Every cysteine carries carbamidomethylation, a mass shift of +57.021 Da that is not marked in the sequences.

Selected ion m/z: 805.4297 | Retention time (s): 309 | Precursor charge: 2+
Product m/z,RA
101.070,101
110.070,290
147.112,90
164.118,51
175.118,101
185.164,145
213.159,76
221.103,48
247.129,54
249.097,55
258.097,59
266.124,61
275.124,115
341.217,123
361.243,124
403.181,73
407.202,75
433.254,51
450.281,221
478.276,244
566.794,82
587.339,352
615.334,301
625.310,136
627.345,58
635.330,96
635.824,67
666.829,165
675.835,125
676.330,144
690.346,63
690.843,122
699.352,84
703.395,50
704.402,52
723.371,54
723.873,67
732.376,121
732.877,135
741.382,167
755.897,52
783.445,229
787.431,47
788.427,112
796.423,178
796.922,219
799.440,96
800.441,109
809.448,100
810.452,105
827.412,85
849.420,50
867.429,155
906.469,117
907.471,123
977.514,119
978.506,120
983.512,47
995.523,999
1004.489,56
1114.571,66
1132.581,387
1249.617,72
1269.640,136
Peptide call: VIQHHPDRHETLK
Assignment confidence: very high
Formula: C70H112N24O20
Mass error: -2.3 ppm
Protein match: THO complex subunit 7 (THOC7, Q6I9Y2)
Position in protein: 125-137
Taxon: Homo sapiens
Measured neutral mass: 1608.845 Da
Fragment assignments: 147.11 y1; 361.24 y3; 627.35 y5; 783.45 y6; 995.52 y8; 1132.58 y9; 566.79 y9^2; 1269.64 y10; 635.33 y10^2; 699.35 y11^2; 755.90 y12^2; 213.16 b2; 341.22 b3; 478.28 b4; 615.33 b5; 827.41 b7; 983.51 b8; 1249.62 b10; 625.31 b10^2; 675.84 b11^2; 732.38 b12^2; 977.51 y8-H2O; 1114.57 y9-H2O; 690.35 y11-H2O^2; 690.84 y11-NH3^2; 666.83 b11-H2O^2; 723.37 b12-H2O^2; 185.16 a2; 450.28 a4; 587.34 a5; 796.42 precursor-H2O^2; 796.92 precursor-NH3^2; 247.13 int HH-CO; 266.12 int QH; 275.12 int HH; 403.18 int QHH; 101.07 Q immonium; 110.07 H immonium; 723.87 b12-H2O^2 13C; 732.88 b12^2 13C

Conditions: organism=Homo sapiens. The sample: strain: HEK293; material: cells; extract: total proteome; method: SILAC labelling; fraction: 08. Digestion was done with trypsin. Dissociation method: HCD.